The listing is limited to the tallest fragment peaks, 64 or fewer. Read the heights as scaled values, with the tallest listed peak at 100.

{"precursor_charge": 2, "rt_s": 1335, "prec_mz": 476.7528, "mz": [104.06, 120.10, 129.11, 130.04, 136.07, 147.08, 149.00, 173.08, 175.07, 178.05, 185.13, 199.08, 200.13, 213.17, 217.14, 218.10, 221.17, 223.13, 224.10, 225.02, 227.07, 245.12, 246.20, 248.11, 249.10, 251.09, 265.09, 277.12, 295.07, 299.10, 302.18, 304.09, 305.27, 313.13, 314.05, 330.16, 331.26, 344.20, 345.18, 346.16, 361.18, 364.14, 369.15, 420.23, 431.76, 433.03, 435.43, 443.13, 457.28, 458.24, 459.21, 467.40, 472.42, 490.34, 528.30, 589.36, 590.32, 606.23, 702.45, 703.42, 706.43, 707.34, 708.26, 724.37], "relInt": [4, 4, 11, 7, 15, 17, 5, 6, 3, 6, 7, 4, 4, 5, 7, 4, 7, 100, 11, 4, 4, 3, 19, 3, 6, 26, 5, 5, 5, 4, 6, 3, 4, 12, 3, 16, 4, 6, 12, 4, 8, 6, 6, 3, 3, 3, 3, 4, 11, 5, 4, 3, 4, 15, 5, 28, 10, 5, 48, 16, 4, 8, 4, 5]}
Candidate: SYLVEDVK
Assignment confidence: 99%
Lower-ranked matches: none close
Modifications: none
Elemental formula: C43H69N9O15
Bond coverage: 6 of 7
From protein: Small ribosomal subunit protein uS3 (rpsC, B8I7Y5)
Organism: Ruminiclostridium cellulolyticum
Measured neutral mass: 951.491 Da
Residues the ladder does not order: S1-Y2
Ion assignments: a2 (223.13) | y6 (702.45) | y5 (589.36) | b2 (251.09) | y2 (246.20) | y1 (147.08) | y6 isotope (703.42) | y4 (490.34) | imm(Y) (136.07) | y1-H2O (129.11) | y5 isotope (590.32) | y3 (361.18) | b6 (707.34) | y3-NH3 (344.20) | b3 (364.14) | b6 isotope (708.26)

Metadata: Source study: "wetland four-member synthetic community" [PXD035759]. Conditions of this sample: organism: Ruminiclostridium cellulolyticum + Desulfovibrio vulgaris + Methanospirillum hungatei + Methanosaeta concilii; strain: H10 + Hildenborough + JF-1 + GP6; material: cells (quad-culture cell pellet); medium: modified VM medium with 10 g/L cellulose. The protein sample was treated with trypsin for digestion. Acquisition details: instrument LTQ Orbitrap Elite, fragmentation HCD. Fragment m/z values are accurate only to about 0.5.